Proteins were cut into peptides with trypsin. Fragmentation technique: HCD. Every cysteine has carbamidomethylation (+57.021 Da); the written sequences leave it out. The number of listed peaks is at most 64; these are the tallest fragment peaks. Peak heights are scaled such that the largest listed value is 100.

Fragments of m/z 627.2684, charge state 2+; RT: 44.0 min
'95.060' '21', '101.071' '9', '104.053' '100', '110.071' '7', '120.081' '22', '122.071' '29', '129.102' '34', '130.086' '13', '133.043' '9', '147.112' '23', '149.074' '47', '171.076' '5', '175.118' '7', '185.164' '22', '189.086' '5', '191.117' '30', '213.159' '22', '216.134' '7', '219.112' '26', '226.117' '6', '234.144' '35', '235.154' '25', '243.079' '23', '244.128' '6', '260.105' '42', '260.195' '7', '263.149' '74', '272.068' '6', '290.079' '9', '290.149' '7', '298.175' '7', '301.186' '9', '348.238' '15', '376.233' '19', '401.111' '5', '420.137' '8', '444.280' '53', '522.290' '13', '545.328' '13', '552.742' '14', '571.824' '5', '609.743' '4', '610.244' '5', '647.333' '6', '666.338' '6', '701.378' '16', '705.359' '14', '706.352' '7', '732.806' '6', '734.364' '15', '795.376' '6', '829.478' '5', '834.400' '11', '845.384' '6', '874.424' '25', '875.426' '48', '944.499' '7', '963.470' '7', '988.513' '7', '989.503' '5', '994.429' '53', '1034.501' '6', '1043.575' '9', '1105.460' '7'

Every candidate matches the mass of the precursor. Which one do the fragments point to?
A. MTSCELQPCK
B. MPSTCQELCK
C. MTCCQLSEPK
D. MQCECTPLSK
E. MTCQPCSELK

D
A count of matched b and y ions gives 1 for A, 1 for B, 2 for C, 9 for D and 2 for E.

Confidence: 99%
Ion assignments: 147.112: y1, 234.144: y2, 444.280: y4, 545.328: y5, 705.359: y6, 834.400: y7, 994.429: y8, 260.105: b2, 420.137: b3, 129.102: y1-H2O, 130.086: y1-NH3, 216.134: y2-H2O, 1105.460: y9-NH3, 552.742: y9-H2O++, 243.079: b2-NH3, 298.175: int PLS, 101.071: Q immonium, 104.053: M immonium, 133.043: C(cam) immonium